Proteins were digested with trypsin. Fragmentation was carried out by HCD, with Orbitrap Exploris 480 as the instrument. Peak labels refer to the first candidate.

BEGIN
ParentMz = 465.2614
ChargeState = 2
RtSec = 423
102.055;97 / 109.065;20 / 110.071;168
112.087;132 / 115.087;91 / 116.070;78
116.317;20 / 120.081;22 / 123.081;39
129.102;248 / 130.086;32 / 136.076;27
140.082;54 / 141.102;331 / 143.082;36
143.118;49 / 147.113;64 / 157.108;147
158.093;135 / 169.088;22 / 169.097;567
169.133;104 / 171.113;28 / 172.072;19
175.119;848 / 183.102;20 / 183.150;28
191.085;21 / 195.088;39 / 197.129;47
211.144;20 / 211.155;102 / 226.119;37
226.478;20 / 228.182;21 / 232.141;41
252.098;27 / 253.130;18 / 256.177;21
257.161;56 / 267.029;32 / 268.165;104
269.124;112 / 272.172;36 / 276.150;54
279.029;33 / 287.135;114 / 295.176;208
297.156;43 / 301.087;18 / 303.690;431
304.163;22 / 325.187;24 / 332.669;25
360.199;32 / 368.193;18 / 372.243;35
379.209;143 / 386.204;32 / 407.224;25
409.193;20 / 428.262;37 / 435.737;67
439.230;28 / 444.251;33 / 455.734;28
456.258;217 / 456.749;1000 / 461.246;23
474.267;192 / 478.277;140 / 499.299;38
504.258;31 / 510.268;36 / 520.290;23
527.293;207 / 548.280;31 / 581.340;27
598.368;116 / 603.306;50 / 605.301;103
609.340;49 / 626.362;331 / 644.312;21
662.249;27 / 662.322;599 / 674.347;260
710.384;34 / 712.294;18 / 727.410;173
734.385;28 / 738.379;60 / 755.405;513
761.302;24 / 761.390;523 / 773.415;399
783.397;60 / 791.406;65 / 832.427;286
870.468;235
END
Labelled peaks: 175.119 -> y1, 304.163 -> y2, 474.267 -> y4, 603.306 -> y5, 674.347 -> y6, 773.415 -> y7, 256.177 -> b2, 456.258 -> b4, 527.293 -> b5, 626.362 -> b6, 755.405 -> b7, 157.108 -> y1-H2O, 158.093 -> y1-NH3, 287.135 -> y2-NH3, 386.204 -> y3-NH3, 439.230 -> b4-NH3, 510.268 -> b5-NH3, 609.340 -> b6-NH3, 738.379 -> b7-NH3, 228.182 -> a2, 428.262 -> a4, 499.299 -> a5, 598.368 -> a6, 727.410 -> a7, 456.749 -> p-NH3^2, 102.055 -> immonium E, 112.087 -> immonium R-NH3
Putative peptide: RVAEAVER
ID confidence: 0.99
Theoretical neutral mass: 928.5090 Da
Precursor error: -0.8 ppm
Backbone bonds with an ion: 7 of 7
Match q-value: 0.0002
Residues the ladder does not order: none